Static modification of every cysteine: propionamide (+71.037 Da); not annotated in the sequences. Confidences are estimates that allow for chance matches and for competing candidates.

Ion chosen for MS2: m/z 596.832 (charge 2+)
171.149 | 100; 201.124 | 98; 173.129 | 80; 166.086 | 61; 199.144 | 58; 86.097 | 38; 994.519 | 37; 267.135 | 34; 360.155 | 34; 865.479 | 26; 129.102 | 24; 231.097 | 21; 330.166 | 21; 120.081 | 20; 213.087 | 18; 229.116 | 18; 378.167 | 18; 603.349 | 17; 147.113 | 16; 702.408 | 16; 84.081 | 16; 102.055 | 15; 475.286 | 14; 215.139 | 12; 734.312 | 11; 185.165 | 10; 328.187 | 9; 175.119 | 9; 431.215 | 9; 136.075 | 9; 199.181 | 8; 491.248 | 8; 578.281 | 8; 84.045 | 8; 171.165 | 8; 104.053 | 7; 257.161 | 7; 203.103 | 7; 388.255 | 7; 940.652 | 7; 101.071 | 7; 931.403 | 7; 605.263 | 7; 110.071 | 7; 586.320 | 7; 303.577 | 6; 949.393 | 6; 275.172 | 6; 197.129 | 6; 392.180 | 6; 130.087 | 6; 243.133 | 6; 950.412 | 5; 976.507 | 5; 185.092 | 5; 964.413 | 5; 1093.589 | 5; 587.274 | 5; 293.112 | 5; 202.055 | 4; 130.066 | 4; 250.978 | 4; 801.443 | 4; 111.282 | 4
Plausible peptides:
1. VVEYVQSLQK | 99%
Theoretical neutral mass: 1191.6499 Da
Explained intensity: 43%
Protein match: Geranylgeranyl transferase type-2 subunit beta (RABGGTB, Q5E9B3)
Position in protein: 119-128
Species: Bos taurus
Observed mass: 1191.649 Da
Residues whose order the peaks leave open: none
Ions assigned: y1 at 147.113; y2 at 275.172; y3 at 388.255; y4 at 475.286; y5 at 603.349; y6 at 702.408; y7 at 865.479; y8 at 994.519; y9 at 1093.589; b2 at 199.144; b3 at 328.187; b4 at 491.248; y1-H2O at 129.102; y1-NH3 at 130.087; y2-H2O at 257.161; y5-NH3 at 586.320; y8-H2O at 976.507; a2 at 171.149; internal-VEY at 392.180; E-H2O immonium at 84.045; K-NH3 immonium at 84.081; L/I immonium at 86.097; Q immonium at 101.071; E immonium at 102.055; Y immonium at 136.075

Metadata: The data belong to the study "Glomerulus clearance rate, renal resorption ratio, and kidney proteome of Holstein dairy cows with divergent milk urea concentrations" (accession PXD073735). Species of origin: Bos taurus. The digestion used trypsin. Tandem mass spectra were obtained on Q Exactive HF.